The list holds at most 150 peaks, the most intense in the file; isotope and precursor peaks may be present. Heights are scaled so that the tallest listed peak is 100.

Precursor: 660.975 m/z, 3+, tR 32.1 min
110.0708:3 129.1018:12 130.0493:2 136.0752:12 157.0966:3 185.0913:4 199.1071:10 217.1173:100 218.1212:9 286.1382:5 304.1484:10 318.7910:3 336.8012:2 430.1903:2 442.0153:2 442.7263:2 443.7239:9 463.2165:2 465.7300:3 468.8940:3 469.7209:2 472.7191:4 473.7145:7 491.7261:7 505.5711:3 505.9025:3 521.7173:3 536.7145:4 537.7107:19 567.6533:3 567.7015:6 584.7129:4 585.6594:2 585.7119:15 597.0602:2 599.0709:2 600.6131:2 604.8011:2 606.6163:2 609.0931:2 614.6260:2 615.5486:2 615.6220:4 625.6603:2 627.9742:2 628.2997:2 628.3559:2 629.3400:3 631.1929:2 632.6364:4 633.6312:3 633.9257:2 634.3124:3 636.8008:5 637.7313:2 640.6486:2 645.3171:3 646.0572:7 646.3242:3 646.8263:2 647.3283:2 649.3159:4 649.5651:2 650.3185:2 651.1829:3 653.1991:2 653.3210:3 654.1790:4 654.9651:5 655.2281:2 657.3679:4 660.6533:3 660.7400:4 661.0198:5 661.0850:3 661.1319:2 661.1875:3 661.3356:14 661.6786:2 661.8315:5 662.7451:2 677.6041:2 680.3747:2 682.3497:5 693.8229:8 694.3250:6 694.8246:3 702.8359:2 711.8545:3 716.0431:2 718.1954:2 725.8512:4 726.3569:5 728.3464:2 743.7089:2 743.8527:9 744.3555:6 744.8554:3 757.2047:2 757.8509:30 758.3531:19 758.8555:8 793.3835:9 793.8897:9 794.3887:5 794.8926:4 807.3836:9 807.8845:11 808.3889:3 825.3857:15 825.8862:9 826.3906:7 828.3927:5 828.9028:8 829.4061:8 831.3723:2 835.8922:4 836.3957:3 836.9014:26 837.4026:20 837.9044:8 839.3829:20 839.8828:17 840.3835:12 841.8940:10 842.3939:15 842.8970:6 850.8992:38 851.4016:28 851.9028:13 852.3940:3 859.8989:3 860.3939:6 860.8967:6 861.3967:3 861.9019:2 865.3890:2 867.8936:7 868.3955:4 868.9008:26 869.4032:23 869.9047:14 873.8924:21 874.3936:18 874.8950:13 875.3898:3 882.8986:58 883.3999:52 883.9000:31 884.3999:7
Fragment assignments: 217.1173 (y2), 304.1484 (y3), 682.3497 (b6), 636.8008 (b11++), 693.8229 (b12++), 757.8509 (b13++), 839.3829 (b14++), 882.8986 (b15++), 199.1071 (y2-H2O), 286.1382 (y3-H2O), 873.8924 (b15-H2O++), 654.9651 (parent-H2O+++), 136.0752 (imm Y), 218.1212 (y2 iso1), 694.3250 (b12++ iso1), 694.8246 (b12++ iso2), 758.3531 (b13++ iso1), 758.8555 (b13++ iso2), 839.8828 (b14++ iso1), 840.3835 (b14++ iso2), 874.3936 (b15-H2O++ iso1), 874.8950 (b15-H2O++ iso2), 875.3898 (b15-H2O++ iso3), 883.3999 (b15++ iso1), 883.9000 (b15++ iso2), 884.3999 (b15++ iso3)
Interpretation: VPERAESRAM(ox)ENQYSPT - very likely
Mods: oxidation on M10
Formula: C81H129N25O31S
Matched intensity: 41%
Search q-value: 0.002
Species: Homo sapiens
Measured neutral mass: 1979.903 Da

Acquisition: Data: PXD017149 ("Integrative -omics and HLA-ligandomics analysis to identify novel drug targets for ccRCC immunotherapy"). The sample is from Homo sapiens. HLA ligandomics of clear cell renal cell carcinoma tumors, paired non-tumor kidney tissue and benign tissues was used to find tumor-exclusive HLA-presented peptides. These were intersected with ccRCC-enriched pathway genes from transcriptomics to propose immunotherapy targets. Recorded for this sample: material: tumor tissue; clinical group: clear cell renal cell carcinoma; extract: HLA class II peptides (Tü39 and L243 immunoprecipitation). Enzyme field: none; sample not digested. The instrument was LTQ Orbitrap, and the fragmentation method was HCD.